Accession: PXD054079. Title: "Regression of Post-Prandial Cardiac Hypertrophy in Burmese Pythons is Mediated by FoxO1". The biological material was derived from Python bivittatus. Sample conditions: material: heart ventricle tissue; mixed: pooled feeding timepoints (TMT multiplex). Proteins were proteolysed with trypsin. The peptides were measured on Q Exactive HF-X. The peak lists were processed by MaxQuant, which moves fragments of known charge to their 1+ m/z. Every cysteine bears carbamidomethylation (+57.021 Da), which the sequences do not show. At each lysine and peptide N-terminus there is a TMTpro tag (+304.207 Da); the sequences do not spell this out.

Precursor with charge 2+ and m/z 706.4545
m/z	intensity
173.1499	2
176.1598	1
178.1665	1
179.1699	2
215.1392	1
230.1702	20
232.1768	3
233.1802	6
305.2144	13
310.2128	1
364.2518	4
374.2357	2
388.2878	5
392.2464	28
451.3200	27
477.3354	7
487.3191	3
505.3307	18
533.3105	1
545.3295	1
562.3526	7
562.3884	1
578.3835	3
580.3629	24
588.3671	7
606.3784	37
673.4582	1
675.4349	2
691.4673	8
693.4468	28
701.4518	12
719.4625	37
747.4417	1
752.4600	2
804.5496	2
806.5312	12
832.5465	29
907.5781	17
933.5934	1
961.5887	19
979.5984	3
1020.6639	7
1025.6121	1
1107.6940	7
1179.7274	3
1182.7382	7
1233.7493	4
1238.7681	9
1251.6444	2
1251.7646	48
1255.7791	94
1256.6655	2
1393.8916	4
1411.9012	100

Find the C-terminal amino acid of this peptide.
K = lysine.

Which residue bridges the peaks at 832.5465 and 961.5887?
Gap 129.0422: glutamate (E), residue mass 129.0426.

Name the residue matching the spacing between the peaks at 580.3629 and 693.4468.
The gap amounts to 113.0839; the matching residue is leucine or isoleucine (L/I) at residue mass 113.0841.

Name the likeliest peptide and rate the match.
SITIIEK
Reliability: firm, 99%

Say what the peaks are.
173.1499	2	unknown
176.1598	1	unknown
178.1665	1	unknown
179.1699	2	unknown
215.1392	1	IT internal
230.1702	20	unknown
232.1768	3	unknown
233.1802	6	unknown
305.2144	13	intact tag
310.2128	1	unknown
364.2518	4	a1
374.2357	2	unknown
388.2878	5	unknown
392.2464	28	b1
451.3200	27	y1
477.3354	7	a2
487.3191	3	b2-18
505.3307	18	b2
533.3105	1	unknown
545.3295	1	unknown
562.3526	7	y2-18
562.3884	1	unknown
578.3835	3	a3
580.3629	24	y2
588.3671	7	b3-18
606.3784	37	b3
673.4582	1	unknown
675.4349	2	y3-18
691.4673	8	a4
693.4468	28	y3
701.4518	12	b4-18
719.4625	37	b4
747.4417	1	unknown
752.4600	2	unknown
804.5496	2	a5
806.5312	12	y4
832.5465	29	b5
907.5781	17	y5
933.5934	1	a6
961.5887	19	b6
979.5984	3	unknown
1020.6639	7	y6
1025.6121	1	unknown
1107.6940	7	unknown
1179.7274	3	unknown
1182.7382	7	unknown
1233.7493	4	unknown
1238.7681	9	unknown
1251.6444	2	unknown
1251.7646	48	unknown
1255.7791	94	unknown
1256.6655	2	unknown
1393.8916	4	unknown
1411.9012	100	p